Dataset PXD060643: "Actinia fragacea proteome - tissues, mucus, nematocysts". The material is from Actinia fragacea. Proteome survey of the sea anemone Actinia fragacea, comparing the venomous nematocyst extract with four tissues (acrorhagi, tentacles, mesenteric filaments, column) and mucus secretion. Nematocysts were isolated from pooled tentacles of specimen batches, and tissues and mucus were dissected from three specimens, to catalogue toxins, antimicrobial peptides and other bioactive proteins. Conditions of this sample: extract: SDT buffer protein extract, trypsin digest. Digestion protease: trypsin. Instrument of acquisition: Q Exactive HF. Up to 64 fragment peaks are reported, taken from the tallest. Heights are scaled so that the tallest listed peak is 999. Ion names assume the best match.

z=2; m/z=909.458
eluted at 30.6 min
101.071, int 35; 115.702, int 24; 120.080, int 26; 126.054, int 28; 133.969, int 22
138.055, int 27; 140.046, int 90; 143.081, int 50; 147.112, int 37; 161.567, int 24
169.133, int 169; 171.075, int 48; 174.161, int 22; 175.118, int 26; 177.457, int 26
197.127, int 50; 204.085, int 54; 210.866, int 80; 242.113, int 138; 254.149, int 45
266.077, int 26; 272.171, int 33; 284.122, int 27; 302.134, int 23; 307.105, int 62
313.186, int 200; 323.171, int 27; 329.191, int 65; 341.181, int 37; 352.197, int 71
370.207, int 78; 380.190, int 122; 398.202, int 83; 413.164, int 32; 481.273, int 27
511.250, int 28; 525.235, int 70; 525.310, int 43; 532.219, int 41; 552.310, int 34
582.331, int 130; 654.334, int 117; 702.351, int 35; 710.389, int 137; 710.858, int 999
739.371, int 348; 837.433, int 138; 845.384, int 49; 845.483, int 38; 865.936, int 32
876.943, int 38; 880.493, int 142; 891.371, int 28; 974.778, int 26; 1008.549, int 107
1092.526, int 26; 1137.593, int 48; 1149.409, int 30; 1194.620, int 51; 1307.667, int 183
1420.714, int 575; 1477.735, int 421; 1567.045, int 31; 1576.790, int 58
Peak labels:
  175.118 y_1
  272.171 y_2
  329.191 y_3
  525.310 y_5
  582.331 y_6
  710.389 y_7
  880.493 y_9
  1008.549 y_10
  1137.593 y_11
  1194.620 y_12
  1307.667 y_13
  654.334 y_13²⁺
  1420.714 y_14
  710.858 y_14²⁺
  1477.735 y_15
  739.371 y_15²⁺
  1576.790 y_16
  837.433 y_17²⁺
  865.936 y_18²⁺
  242.113 b_3
  341.181 b_4
  398.202 b_5
  511.250 b_6
  702.351 y_14-NH3²⁺
  323.171 b_4-H2O
  380.190 b_5-H2O
  313.186 a_4
  370.207 a_5
  143.081 int. GP[Oxidation]-CO
  169.133 int. PV-CO
  171.075 int. GP[Oxidation]
  197.127 int. PV
  254.149 int. GPV
  284.122 int. GP[Oxidation]P[Oxidation]
  413.164 int. P[Oxidation]P[Oxidation]GE
  101.071 Q immonium
Putative peptide: SGPVGP[Oxidation]P[Oxidation]GEQGIQGPVGPR
Posterior probability: 90%
Intensity explained: 82% | Cleavages seen: 16 of 18 | Observed mass: 1816.901 Da | Order taken from the database: G11-I12, P15-V16